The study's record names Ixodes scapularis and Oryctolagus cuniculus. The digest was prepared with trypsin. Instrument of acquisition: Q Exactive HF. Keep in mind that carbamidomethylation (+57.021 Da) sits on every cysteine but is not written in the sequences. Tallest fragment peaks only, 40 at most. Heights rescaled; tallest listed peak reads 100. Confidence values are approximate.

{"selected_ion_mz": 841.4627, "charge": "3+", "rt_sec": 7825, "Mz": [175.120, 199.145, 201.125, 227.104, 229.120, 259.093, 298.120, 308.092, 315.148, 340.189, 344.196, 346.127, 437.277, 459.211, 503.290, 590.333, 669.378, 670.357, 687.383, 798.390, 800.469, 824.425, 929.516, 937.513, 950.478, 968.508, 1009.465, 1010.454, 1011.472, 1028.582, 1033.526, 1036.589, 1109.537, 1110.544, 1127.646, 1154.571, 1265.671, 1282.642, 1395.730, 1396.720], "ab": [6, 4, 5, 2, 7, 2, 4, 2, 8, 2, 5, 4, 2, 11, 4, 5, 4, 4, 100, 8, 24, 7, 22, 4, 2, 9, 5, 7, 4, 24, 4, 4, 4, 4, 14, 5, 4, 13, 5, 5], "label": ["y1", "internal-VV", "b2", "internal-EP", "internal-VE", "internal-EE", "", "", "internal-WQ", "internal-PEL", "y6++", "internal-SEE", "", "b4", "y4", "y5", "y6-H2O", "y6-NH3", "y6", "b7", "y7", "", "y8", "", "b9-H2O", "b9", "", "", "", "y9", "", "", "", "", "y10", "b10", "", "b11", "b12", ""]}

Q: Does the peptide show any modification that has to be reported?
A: No, there is none to report.

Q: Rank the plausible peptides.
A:
1. LSEEPELGLWQIVVELPSQTVR - high, 99%

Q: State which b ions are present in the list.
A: b2, b4, b7, b9, b10, b11 and b12.